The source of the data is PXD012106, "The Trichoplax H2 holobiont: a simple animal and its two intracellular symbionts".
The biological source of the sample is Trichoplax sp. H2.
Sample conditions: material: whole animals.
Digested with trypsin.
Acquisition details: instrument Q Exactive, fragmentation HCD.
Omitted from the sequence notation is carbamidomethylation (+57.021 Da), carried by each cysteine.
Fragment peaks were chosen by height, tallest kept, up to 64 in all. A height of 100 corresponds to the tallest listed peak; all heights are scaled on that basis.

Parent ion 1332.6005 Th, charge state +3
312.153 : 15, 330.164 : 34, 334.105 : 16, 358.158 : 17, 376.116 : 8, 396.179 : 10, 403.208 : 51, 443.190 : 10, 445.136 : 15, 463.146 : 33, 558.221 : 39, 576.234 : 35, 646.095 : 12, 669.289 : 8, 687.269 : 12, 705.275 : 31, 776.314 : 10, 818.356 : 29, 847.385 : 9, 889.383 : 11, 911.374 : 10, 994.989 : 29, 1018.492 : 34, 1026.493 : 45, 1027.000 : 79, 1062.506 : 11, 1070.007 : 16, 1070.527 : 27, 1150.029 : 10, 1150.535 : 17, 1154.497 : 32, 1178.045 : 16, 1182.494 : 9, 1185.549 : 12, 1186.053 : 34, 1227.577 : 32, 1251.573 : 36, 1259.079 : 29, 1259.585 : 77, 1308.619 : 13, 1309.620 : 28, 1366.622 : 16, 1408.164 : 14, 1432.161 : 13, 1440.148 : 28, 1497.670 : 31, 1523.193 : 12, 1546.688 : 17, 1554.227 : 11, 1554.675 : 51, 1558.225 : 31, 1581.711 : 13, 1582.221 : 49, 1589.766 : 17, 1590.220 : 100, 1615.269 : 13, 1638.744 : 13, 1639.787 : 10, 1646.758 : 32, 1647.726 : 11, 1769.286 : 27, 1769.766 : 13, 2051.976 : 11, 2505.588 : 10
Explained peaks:
403.208  y3
911.374  y7
1154.497  y9
2051.976  y18
1026.493  y18^2
1070.007  y19^2
1150.029  y20^2
1185.549  y21^2
1259.079  y22^2
1308.619  y23^2
1554.227  y27^2
330.164  b3
576.234  b5
705.275  b6
818.356  b7
889.383  b8
1638.744  y13-18
312.153  b3-18
443.190  b4-18
558.221  b5-18
687.269  b6-18
334.105  int. SMD
358.158  int. DEI
376.116  int. MDE
463.146  int. ESMD
1027.000  y18^2 13C
1150.535  y20^2 13C
1259.585  y22^2 13C
Ranked matches:
- LESMDEIANDFDVFACSPGLGAFELLKDETM[Oxidation]MPMR - 0.45
- LESMDEIANDFDVFACSPGLGAFELLKDETMM[Oxidation]PMR - 0.40
These differ only in where the modification sits.